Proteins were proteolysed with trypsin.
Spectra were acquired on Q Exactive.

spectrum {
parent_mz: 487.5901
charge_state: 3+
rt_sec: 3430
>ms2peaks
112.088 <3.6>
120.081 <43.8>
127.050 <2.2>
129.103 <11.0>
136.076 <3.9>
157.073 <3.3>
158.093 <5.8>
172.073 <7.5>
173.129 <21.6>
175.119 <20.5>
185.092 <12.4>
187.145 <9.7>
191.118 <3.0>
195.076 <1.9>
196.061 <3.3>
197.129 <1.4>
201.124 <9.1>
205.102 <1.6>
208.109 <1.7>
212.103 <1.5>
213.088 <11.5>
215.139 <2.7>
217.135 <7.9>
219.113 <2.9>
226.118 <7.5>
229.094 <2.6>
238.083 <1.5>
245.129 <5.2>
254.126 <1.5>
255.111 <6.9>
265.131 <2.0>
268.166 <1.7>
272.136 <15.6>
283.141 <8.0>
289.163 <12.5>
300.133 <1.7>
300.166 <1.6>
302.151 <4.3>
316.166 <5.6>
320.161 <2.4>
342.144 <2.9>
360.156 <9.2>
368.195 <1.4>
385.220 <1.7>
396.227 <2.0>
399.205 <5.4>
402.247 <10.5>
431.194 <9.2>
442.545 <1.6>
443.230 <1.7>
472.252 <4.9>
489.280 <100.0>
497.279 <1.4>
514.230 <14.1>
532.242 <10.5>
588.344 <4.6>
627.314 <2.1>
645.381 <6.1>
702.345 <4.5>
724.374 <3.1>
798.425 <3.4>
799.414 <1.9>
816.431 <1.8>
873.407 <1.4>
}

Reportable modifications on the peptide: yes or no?
Nope.

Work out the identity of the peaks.
175.119 is y1 +R, 289.163 is y2 +N, 402.247 is y3 +L, 489.280 is y4 +S, 588.344 is y5 +V, 816.431 is y8 +GNG, 213.088 is b2 +DP, 360.156 is b3 +F, 431.194 is b4 +A, 532.242 is b5 +T, 702.345 is b7 +IG, 873.407 is b9 +NG, 158.093 is y1-NH3, 272.136 is y2-NH3, 385.220 is y3-NH3, 472.252 is y4-NH3, 798.425 is y8-H2O, 799.414 is y8-NH3, 195.076 is b2-H2O, 342.144 is b3-H2O, 514.230 is b5-H2O, 627.314 is b6-H2O, 185.092 is a2, 172.073 is internal GN, 173.129 is internal SL-CO, 187.145 is internal TI-CO, 191.118 is internal FA-CO, 197.129 is internal TI-H2O, 201.124 is internal SL, 215.139 is internal TI, 217.135 is internal PF-CO, 219.113 is internal FA, 229.094 is internal GNG, 245.129 is internal PF, 302.151 is internal FAT-H2O, 316.166 is internal PFA, 320.161 is internal FAT, 112.088 is imm R-NH3, 120.081 is imm F

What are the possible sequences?
  DPFATIGNGVSLNR, 0.99

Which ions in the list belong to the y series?
y1, y2, y3, y4, y5 and y8.

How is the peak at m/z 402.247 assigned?
Assignment for m/z 402.247: y3, i.e. the last 3 residues (LNR), charge 1+.

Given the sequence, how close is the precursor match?
The theoretical value, m/z 487.5879, yields a relative error of +4.5 ppm.

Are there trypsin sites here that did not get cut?
No, none.